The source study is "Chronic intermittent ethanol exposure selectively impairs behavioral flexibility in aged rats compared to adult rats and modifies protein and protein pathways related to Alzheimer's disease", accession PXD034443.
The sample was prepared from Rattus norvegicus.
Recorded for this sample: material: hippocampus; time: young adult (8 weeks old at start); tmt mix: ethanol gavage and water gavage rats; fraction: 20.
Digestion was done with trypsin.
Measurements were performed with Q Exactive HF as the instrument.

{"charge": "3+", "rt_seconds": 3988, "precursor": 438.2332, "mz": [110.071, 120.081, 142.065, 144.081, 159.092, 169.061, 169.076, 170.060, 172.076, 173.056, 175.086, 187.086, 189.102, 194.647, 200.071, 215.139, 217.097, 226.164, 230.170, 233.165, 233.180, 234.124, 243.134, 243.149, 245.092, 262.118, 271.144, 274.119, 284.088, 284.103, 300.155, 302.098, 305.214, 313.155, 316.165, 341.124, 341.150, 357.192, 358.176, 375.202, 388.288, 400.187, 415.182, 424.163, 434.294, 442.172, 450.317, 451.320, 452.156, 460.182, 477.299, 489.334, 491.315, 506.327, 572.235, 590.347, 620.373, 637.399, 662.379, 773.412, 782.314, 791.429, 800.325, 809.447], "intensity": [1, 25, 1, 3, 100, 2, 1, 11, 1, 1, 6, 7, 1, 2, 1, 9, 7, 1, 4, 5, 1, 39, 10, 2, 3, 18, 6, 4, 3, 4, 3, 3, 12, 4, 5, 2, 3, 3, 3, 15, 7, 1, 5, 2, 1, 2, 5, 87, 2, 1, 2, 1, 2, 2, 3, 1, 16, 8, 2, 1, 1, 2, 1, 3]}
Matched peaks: 451.320 y1 +K[+304.2071], 226.164 y1++, 637.399 y2 +W, 809.447 y4 +GD, 262.118 b2 +NF, 375.202 b3 +L, 434.294 y1-NH3, 620.373 y2-NH3, 245.092 b2-NH3, 357.192 b3-H2O, 358.176 b3-NH3, 234.124 a2, 173.056 GD internal, 215.139 LE-CO internal, 243.134 LE internal, 284.088 EGD-H2O internal, 300.155 LEG internal, 302.098 EGD internal, 415.182 LEGD internal, 120.081 imm(F), 159.092 imm(W), 305.214 tag ion
Candidate peptides:
1. NFLEGDWK[+304.2071] | 95%
PTMs: a TMTpro tag on K8
Elemental formula: C55[13C]7H90N12[15N]2O17
Calculated monoisotopic mass: 1311.6784 Da
Matched intensity: 75%
Backbone bonds with an ion: 5 of 7
From protein: Endophilin-B2 (Sh3glb2, Q5PPJ9)
Location: 146-153
Protein's organism: Rattus norvegicus
Neutral mass: 1311.678 Da